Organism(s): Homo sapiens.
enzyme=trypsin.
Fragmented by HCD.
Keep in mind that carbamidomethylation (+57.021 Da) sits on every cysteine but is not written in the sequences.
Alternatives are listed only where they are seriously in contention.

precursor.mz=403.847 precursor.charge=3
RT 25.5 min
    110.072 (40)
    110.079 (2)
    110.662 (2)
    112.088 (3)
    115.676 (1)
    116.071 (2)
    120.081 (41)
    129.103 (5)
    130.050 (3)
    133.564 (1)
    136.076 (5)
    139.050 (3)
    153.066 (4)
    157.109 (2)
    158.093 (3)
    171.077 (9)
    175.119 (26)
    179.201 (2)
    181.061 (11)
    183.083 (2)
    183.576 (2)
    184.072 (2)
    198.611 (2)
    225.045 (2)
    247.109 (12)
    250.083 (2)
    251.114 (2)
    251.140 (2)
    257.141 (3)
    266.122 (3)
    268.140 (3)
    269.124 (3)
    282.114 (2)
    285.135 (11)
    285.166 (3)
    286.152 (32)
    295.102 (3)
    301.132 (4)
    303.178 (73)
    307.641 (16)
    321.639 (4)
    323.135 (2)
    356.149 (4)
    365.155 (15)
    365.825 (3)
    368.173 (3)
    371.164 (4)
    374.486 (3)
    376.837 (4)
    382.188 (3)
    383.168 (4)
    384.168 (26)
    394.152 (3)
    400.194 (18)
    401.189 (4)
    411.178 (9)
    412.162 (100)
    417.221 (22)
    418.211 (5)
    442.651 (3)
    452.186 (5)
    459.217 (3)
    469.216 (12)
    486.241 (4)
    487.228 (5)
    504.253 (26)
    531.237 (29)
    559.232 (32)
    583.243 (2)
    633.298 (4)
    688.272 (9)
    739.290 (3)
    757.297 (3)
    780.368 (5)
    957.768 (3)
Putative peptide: Q[+0.9840]YHFESNQR, 98%
Monoisotopic mass: 1208.5210 Da; Cleavages seen: 7 of 8; Taxon: Homo sapiens; Order not fixed by the main ion series: Q1-Y2
What each peak is: 175.119 y1; 303.178 y2; 417.221 y3; 504.253 y4; 633.298 y5; 780.368 y6; 459.217 y7++; 157.109 y1-H2O; 158.093 y1-NH3; 285.166 y2-H2O; 286.152 y2-NH3; 400.194 y3-NH3; 486.241 y4-H2O; 487.228 y4-NH3; 412.162 b3-H2O; 559.232 b4-H2O; 688.272 b5-H2O; 257.141 int. HF-CO; 285.135 int. HF; 301.132 int. YH; 110.072 imm(H); 112.088 imm(R-NH3); 120.081 imm(F); 136.076 imm(Y)